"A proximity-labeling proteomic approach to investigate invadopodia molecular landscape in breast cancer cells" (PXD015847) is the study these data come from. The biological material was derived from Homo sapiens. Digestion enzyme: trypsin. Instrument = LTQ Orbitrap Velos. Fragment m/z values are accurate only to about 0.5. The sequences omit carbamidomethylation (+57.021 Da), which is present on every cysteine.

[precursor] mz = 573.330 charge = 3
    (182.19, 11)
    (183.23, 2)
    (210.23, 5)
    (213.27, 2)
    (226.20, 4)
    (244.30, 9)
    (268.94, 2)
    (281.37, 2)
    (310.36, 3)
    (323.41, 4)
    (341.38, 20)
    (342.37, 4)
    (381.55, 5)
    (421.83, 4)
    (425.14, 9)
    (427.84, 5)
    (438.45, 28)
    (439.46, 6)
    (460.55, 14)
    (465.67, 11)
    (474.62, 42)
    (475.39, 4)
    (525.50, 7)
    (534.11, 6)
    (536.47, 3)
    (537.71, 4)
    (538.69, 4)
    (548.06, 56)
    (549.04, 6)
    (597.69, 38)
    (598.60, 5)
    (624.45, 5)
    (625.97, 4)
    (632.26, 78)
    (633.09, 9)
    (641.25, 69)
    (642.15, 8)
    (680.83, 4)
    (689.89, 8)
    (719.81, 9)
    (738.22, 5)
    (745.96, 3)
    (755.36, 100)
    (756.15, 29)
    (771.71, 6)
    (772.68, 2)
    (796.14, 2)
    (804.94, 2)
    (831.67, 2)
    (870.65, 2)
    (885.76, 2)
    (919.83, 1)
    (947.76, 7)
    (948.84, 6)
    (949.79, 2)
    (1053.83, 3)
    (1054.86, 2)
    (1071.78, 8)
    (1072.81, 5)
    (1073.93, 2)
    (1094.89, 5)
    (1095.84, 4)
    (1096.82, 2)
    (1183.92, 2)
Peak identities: none
Candidates, best first: unidentified
Neutral mass: 1716.968 Da